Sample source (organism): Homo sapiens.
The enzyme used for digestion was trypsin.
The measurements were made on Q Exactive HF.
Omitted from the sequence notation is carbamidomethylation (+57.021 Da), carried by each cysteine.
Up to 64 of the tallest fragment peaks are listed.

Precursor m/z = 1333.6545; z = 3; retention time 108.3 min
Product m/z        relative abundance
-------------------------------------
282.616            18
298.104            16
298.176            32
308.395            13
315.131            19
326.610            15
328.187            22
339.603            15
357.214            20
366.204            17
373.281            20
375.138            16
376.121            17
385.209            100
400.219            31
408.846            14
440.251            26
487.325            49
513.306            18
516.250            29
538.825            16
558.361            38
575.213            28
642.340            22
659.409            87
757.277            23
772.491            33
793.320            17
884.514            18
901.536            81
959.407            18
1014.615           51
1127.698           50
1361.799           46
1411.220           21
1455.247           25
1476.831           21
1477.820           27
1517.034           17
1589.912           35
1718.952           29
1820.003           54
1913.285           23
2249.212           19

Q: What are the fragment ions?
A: int AQD at 315.13, b3 at 328.19, a4 at 357.21, y3 at 373.28, b4 at 385.21, int ITAN at 400.22, y4 at 487.33, b5 at 516.25, y5 at 558.36, y6 at 659.41, y7 at 772.49, y8-NH3 at 884.51, y8 at 901.54, b9 at 959.41, y9 at 1014.62, y10 at 1127.70, y12 at 1361.80, y24-NH3^2 at 1411.22, y25^2 at 1455.25, y13 at 1476.83, y14 at 1589.91, y15 at 1718.95, y16 at 1820.00

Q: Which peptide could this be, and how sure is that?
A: DVLGMAQDEMAQAFEDWNKTELDSFLIEITANILK
Match confidence: confident, 99%
Lower-ranked matches: n/a